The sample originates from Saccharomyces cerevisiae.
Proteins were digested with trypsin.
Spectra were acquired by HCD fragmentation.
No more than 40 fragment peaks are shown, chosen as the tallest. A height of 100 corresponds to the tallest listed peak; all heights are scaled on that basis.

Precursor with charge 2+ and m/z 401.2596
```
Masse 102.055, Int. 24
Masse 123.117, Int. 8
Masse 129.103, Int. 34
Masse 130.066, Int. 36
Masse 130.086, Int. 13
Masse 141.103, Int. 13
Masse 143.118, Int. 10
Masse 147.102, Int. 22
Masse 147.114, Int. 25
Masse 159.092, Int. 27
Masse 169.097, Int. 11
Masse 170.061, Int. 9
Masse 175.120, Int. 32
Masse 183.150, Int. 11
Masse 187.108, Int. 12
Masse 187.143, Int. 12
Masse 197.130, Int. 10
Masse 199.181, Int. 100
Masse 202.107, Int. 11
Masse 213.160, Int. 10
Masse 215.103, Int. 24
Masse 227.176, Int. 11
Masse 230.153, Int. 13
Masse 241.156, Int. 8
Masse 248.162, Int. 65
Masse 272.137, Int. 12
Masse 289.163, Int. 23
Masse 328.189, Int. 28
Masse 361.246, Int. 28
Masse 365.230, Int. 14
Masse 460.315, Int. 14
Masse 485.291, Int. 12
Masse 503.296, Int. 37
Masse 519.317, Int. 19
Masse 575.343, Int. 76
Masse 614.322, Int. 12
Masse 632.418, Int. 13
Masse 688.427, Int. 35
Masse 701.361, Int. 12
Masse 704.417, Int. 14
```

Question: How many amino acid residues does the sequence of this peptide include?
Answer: It has 7 residues.

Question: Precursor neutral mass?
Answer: Applying (m/z − 1.00728) × 2 yields 800.505 Da.

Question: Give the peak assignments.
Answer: y1-H2O = 129.103 | y1-NH3 = 130.086 | y1 = 147.114 | DV-CO internal = 187.108 | a2 = 199.181 | VI internal = 213.160 | DV internal = 215.103 | b2 = 227.176 | y2-H2O = 230.153 | y2 = 248.162 | IDV internal = 328.189 | y3 = 361.246 | y4 = 460.315 | y5 = 575.343 | y6 = 688.427

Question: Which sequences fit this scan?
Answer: LIDVITK - 98%

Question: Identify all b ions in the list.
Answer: b2.

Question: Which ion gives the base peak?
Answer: The signal at m/z 199.181 is annotated a2: the first 2 residues (LI), charge 1+, minus CO.

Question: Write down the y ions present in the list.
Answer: y1, y2, y3, y4, y5 and y6.

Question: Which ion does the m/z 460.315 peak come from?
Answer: The peak at m/z 460.315 belongs to y4, i.e. the last 4 residues (VITK), charge 1+.